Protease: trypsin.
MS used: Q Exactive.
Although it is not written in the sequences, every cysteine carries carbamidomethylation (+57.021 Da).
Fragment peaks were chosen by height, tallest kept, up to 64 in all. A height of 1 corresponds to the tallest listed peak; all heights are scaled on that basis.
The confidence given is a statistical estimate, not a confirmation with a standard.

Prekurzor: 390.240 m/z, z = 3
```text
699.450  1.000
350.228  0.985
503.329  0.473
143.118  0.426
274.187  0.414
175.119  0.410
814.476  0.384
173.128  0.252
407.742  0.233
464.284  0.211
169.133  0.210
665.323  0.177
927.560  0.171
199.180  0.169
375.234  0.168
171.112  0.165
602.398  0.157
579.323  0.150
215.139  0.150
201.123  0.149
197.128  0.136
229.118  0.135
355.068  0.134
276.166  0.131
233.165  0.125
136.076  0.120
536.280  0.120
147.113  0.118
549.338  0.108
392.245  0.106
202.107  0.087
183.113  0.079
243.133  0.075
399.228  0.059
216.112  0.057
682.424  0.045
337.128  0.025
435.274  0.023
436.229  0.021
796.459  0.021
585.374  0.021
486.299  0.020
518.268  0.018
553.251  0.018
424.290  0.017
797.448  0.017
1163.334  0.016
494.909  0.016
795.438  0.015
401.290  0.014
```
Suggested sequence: AGIIDPVKVTR
Certainty: 0.99
Mods: none; Formula: C52H93N15O15; Calculated mass: 1167.6976 Da; Cleavages seen: 9 of 10; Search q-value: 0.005; Measured neutral mass: 1167.698 Da
Ion assignments:
int. GI-CO 143.118
int. PV-CO 169.133
int. GI 171.112
int. VT-CO 173.128
y(1) 175.119
int. VT-H2O 183.113
int. PV 197.128
int. VT 201.123
int. ID 229.118
y(2) 276.166
y(6)²⁺ 350.228
y(3) 375.234
y(7)-NH3²⁺ 399.228
y(7)²⁺ 407.742
int. PVKV 424.290
y(8)²⁺ 464.284
y(4)-NH3 486.299
y(4) 503.329
y(10)²⁺ 549.338
y(5)-NH3 585.374
y(5) 602.398
y(6)-NH3 682.424
y(6) 699.450
y(7)-H2O 796.459
y(7)-NH3 797.448
y(7) 814.476
y(8) 927.560